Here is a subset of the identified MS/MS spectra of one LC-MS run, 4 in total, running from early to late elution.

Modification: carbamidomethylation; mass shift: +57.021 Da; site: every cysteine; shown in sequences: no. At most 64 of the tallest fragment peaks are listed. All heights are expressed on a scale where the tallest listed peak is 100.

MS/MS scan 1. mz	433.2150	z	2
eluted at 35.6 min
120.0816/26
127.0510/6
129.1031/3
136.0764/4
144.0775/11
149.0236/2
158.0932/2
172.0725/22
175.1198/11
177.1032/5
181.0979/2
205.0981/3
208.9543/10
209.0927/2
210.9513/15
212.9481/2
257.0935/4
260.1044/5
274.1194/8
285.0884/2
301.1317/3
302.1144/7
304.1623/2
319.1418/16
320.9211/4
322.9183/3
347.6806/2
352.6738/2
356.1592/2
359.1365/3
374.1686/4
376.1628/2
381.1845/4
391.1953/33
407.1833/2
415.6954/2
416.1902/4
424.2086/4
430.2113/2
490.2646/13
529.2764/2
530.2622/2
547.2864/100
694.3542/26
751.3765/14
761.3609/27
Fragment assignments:
immonium F 120.0816
a2 144.0775
y1-NH3 158.0932
b2 172.0725
y1 175.1198
internal GF-CO 177.1032
internal GF 205.0981
b3-H2O 301.1317
b3-NH3 302.1144
y2 304.1623
b3 319.1418
y6^2 347.6806
b4-NH3 359.1365
y3-NH3 374.1686
b4 376.1628
y3 391.1953
p-H2O^2 424.2086
y4 490.2646
y5-H2O 529.2764
y5-NH3 530.2622
y5 547.2864
y6 694.3542
y7 751.3765
Hits:
1. NGFGVSER [near certain]
Modifications: none | Chemical formula: C36H56N12O13 | Matched intensity: 73% | Bonds covered: 7 of 7 | Residues the ladder does not order: none

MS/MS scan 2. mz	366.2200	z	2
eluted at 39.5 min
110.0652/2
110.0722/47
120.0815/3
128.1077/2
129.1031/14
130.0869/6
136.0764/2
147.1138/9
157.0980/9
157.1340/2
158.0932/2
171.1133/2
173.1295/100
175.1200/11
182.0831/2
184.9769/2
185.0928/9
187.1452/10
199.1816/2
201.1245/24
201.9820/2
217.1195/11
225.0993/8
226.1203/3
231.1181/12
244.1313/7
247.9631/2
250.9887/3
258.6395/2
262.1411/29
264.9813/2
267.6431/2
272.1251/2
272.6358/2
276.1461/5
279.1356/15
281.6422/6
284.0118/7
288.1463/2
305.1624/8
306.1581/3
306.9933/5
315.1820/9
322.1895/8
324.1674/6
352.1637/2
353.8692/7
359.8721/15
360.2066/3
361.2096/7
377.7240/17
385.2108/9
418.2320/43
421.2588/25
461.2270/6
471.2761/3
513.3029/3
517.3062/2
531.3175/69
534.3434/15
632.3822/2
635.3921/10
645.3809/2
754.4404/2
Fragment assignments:
y1-H2O 129.1031
y1-NH3 130.0869
y1 147.1138
internal GV 157.0980
internal IG 171.1133
a2 173.1295
b2 201.1245
y2-H2O 244.1313
y2 262.1411
internal GVD 272.1251
y3 361.2096
internal IGVD 385.2108
y4 418.2320
y5-H2O 513.3029
y5 531.3175
Hits:
1. SLIGVDK [near certain]
Modifications: none | Chemical formula: C32H58N8O11 | Matched intensity: 50% | Bonds covered: 5 of 6 | Residues the ladder does not order: S1-L2

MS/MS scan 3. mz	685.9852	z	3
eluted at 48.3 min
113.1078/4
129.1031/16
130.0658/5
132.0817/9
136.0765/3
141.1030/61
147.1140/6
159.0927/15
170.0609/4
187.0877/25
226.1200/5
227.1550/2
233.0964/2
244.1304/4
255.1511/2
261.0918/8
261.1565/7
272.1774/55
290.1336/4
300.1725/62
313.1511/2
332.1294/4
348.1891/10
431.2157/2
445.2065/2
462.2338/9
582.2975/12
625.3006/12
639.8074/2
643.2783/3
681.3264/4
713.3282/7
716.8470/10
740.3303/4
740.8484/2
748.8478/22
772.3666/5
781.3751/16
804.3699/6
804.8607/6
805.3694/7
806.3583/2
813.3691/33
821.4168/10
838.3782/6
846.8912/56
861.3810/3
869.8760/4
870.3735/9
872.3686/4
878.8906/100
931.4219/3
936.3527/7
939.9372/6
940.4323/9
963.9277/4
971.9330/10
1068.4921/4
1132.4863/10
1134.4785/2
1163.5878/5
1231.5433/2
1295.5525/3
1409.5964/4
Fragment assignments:
y1-H2O 129.1031
immonium Y 136.0765
y1 147.1140
immonium W 159.0927
internal ME-CO 233.0964
y2-NH3 244.1304
internal ME 261.0918
y2 261.1565
a2 272.1774
b2 300.1725
y5^2 313.1511
internal MEA 332.1294
y3 348.1891
b3 431.2157
y4-NH3 445.2065
y4 462.2338
y10^2 582.2975
y5 625.3006
y11^2 639.8074
y12-CH4SO^2 681.3264
y12^2 713.3282
y13-CH4SO^2 716.8470
y13-NH3^2 740.3303
y13^2 748.8478
y14-CH4SO^2 781.3751
y14-H2O^2 804.3699
y14-NH3^2 804.8607
y14-NH3^2 M+1 805.3694
y14^2 813.3691
y7 821.4168
y15-CH4SO^2 846.8912
y15-H2O^2 869.8760
y15-NH3^2 870.3735
y15^2 878.8906
y16-CH4SO^2 939.9372
y16-CH4SO^2 M+1 940.4323
y16^2 971.9330
y10 1163.5878
Hits:
1. LWMEAM[Oxidation]DGREPVYNSNK [near certain]
Modifications: oxidation on M6 | Chemical formula: C88H134N24O29S2 | Matched intensity: 75% | Bonds covered: 13 of 16 | Residues the ladder does not order: G8-E10, P11-V12

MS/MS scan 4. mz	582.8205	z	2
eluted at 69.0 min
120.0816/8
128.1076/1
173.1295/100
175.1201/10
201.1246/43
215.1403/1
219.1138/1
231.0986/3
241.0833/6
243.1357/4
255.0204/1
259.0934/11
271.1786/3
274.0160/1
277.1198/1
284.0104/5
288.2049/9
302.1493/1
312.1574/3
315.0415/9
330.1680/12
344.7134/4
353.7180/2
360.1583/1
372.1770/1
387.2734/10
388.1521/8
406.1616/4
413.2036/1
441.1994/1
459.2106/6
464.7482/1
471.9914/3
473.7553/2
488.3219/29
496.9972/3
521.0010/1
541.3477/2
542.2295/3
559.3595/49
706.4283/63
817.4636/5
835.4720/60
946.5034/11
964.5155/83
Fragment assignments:
immonium F 120.0816
a2 173.1295
y1 175.1201
b2 201.1246
internal LQ[Deamidated]-CO 215.1403
internal FA 219.1138
internal Q[Deamidated]E-CO 231.0986
internal Q[Deamidated]E-H2O 241.0833
internal LQ[Deamidated] 243.1357
internal Q[Deamidated]E 259.0934
y2-NH3 271.1786
internal EF 277.1198
y2 288.2049
b3-H2O 312.1574
b3 330.1680
y6-H2O^2 344.7134
y6^2 353.7180
internal LQ[Deamidated]E 372.1770
y3 387.2734
internal Q[Deamidated]EF-H2O 388.1521
internal Q[Deamidated]EF 406.1616
b4-H2O 441.1994
b4 459.2106
y8-H2O^2 473.7553
y4 488.3219
y5-H2O 541.3477
y5 559.3595
y6 706.4283
y7-H2O 817.4636
y7 835.4720
y8-H2O 946.5034
y8 964.5155
Hits:
1. SLQ[Deamidated]EFATVLR [near certain]
Modifications: deamidation on Q3 | Chemical formula: C52H85N13O17 | Matched intensity: 95% | Bonds covered: 8 of 9 | Residues the ladder does not order: S1-L2

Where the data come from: The sample was taken from Homo sapiens. Digested with trypsin. Fragmentation was done with HCD.